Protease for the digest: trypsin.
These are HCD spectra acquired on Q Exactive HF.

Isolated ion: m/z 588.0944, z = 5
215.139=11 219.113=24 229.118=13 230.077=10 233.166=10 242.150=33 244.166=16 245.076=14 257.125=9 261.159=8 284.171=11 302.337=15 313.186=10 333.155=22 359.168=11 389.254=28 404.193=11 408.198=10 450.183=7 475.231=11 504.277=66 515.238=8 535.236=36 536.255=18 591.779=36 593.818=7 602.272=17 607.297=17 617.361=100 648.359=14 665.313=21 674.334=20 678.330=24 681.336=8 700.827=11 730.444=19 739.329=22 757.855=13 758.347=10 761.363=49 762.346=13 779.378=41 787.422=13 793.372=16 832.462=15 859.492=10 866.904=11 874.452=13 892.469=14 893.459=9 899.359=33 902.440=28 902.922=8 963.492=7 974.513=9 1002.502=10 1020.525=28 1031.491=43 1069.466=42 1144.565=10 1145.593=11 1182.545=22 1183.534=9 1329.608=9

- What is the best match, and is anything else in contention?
  GNVHQAATIAGIAFANAFLGIC[+57.0215]HSC[+57.0215]AHK 99%

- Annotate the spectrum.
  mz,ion
284.17,y2
515.24,y4
602.27,y5
739.33,y6
899.36,y7
450.18,y7^2
1069.47,y9
535.24,y9^2
1182.55,y10
591.78,y10^2
1329.61,y11
665.31,y11^2
700.83,y12^2
757.86,y13^2
793.37,y14^2
866.90,y15^2
408.20,b4
536.26,b5
607.30,b6
678.33,b7
779.38,b8
892.47,b9
963.49,b10
1020.53,b11
761.36,b8-H2O
762.35,b8-NH3
874.45,b9-H2O
1002.50,b11-H2O
593.82,b13-H2O^2
215.14,internal-TI
219.11,internal-AF
233.17,internal-FL-CO
242.15,internal-IAG
257.13,internal-ANA
261.16,internal-FL
313.19,internal-AGIA
333.16,internal-FAN
404.19,internal-AFAN

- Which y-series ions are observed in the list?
  y2, y4, y5, y6, y7, y9, y10, y11, y12, y13, y14 and y15.

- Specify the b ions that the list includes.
  b4, b5, b6, b7, b8, b9, b10 and b11.

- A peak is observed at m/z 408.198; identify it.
  The signal at m/z 408.198 corresponds to b4, namely the first 4 residues (GNVH), charge 1+.